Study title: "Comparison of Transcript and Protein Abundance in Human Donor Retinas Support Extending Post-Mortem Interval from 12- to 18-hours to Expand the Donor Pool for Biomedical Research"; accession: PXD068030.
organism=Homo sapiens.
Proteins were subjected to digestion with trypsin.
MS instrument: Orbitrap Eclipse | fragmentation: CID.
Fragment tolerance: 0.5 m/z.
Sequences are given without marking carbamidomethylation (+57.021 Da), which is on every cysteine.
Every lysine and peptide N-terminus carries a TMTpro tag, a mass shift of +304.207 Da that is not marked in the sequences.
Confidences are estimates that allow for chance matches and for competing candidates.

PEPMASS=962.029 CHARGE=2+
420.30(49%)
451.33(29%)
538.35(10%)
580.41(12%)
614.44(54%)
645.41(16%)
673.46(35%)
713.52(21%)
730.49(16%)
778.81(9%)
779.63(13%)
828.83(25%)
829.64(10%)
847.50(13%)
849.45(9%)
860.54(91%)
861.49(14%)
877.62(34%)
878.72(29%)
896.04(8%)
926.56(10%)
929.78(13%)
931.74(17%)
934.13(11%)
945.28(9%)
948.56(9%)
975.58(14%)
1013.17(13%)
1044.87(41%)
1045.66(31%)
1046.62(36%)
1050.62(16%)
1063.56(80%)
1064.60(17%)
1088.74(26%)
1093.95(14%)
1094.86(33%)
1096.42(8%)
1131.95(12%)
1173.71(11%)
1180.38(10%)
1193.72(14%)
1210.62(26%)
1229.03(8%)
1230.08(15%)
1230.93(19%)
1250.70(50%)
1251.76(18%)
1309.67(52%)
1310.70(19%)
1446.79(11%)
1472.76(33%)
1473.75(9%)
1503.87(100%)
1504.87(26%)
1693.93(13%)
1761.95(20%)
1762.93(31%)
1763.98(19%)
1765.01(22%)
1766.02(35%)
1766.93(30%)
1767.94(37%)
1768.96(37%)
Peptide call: DGPVGFADFVYK
Posterior probability: 0.99
Mods: only the fixed ones
Molecular formula: C79[13C]14H137N15[15N]4O24
Species: Homo sapiens
Neutral mass: 1922.043 Da
Fragment assignments:
1503.87: y11
860.54: y4
1063.56: b8
614.44: y2
1309.67: b10
1250.70: y8
420.30: b1
1046.62: y6
673.46: b4
877.62: b6
1472.76: b11
451.33: y1
1210.62: b9
1504.87: y11 M+1
713.52: y3
1310.70: b10 M+1
1251.76: y8 M+1
1064.60: b8 M+1
730.49: b5
645.41: a4
1193.72: y7
975.58: y5
861.49: y4 M+1
1446.79: y10
1473.75: b11 M+1
948.56: b7